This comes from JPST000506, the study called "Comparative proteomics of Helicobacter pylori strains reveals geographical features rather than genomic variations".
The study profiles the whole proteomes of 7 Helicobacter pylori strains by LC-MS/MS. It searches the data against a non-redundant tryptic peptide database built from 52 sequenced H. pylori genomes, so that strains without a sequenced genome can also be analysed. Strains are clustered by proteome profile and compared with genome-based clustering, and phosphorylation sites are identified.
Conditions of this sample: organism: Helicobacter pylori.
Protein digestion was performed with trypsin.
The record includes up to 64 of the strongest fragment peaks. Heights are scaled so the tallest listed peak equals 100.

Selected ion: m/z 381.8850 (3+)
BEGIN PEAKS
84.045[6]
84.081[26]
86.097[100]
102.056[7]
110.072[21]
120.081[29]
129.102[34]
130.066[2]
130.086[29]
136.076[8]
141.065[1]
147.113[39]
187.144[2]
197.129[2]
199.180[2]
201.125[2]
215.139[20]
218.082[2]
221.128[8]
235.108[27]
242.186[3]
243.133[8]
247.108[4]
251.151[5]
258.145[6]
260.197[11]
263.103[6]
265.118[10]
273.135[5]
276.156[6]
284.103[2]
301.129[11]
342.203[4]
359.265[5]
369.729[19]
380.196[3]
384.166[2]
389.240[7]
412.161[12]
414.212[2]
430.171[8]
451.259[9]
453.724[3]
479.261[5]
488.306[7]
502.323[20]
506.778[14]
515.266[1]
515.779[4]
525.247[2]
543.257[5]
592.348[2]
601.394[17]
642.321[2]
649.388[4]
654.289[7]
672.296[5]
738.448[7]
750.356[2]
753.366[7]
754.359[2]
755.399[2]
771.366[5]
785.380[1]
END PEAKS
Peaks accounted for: y1 at 147.11 | y2 at 260.20 | y3 at 359.27 | y4 at 488.31 | y5 at 601.39 | y6 at 738.45 | y6^2 at 369.73 | y7^2 at 451.26 | y8^2 at 515.78 | b2 at 243.13 | b4 at 543.26 | b6 at 785.38 | y1-H2O at 129.10 | y1-NH3 at 130.09 | y2-H2O at 242.19 | y8-H2O^2 at 506.78 | b4-H2O at 525.25 | a2 at 215.14 | int(HL) at 251.15 | int(YH-CO) at 273.14 | int(YH) at 301.13 | int(LEV) at 342.20 | int(EYH-H2O) at 412.16 | int(YHL) at 414.21 | int(EYH) at 430.17 | int(HLEV) at 479.26 | imm(E-H2O) at 84.05 | imm(K-NH3) at 84.08 | imm(L/I) at 86.10 | imm(E) at 102.06 | imm(H) at 110.07 | imm(Y) at 136.08
Leading candidate: LEYHLEVLK
Certainty: 0.99
Modified residues: none | Elemental formula: C54H86N12O15 | Calculated monoisotopic mass: 1142.6336 Da | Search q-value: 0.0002 | Species: Helicobacter pylori | Precursor neutral mass: 1142.633 Da | Order not fixed by the main ion series: none